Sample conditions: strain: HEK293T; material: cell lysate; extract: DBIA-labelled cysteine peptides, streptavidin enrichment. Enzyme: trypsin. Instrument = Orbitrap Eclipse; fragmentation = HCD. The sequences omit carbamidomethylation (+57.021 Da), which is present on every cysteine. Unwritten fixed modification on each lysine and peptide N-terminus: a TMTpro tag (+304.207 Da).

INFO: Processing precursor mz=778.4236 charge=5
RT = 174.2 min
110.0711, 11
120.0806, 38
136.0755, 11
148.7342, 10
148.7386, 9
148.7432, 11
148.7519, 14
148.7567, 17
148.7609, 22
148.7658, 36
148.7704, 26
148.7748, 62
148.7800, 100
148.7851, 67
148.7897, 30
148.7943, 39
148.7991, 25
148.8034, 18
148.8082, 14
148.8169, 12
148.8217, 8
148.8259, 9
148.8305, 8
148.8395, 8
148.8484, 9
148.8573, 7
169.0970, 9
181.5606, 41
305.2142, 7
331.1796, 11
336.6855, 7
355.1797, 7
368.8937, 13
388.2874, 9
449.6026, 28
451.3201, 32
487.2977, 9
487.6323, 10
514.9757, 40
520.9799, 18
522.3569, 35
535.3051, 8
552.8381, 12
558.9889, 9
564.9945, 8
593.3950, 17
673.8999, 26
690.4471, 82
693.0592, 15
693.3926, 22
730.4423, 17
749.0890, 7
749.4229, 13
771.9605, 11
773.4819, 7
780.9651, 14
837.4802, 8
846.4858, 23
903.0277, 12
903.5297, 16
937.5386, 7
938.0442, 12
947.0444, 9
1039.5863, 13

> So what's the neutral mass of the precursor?
Neutral mass = 5 × (m/z − 1.00728) = 3887.082 Da.

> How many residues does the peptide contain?
26 amino acid residues.

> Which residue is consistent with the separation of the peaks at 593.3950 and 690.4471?
The step is 97.0521; proline (P) has residue mass 97.0528 and matches it.

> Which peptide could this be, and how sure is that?
  TEHKLEITMLSQGVSMLYSFFM[Oxidation]PAAK [fairly confident]

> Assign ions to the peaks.
690.4471 is y4, 120.0806 is Imm-F, 522.3569 is y2, 451.3201 is y1, 449.6026 is b6^3+, 673.8999 is b6^2+, 846.4858 is b9^2+, 693.3926 is b13^3+ iso1, 520.9799 is b8^3+, 593.3950 is y3, 730.4423 is b7^2+, 903.5297 is b10^2+ iso1, 693.0592 is b13^3+, 780.9651 is b8^2+, 368.8937 is b4^3+, 903.0277 is b10^2+, 938.0442 is b11-H2O^2+ iso1, 552.8381 is b4^2+, 136.0755 is Imm-Y, 771.9605 is b8-H2O^2+, 110.0711 is Imm-H, 487.6323 is b7^3+ iso1, 487.2977 is b7^3+, 837.4802 is y5, 535.3051 is b2, 305.2142 is tag ion, 773.4819 is y5-CH4SO, 937.5386 is b11-H2O^2+, 336.6855 is b3^2+

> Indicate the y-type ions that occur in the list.
y1, y2, y3, y4 and y5.

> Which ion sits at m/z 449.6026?
The ion b6^3+ gives the peak at m/z 449.6026; it corresponds to the first 6 residues (TEHKLE), charge 3+.

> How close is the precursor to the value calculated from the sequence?
Error -1.0 ppm vs. calculated m/z 778.4244.

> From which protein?
Ubiquitin-like modifier-activating enzyme 1 (UBA1, P22314), residues 981 to 1006.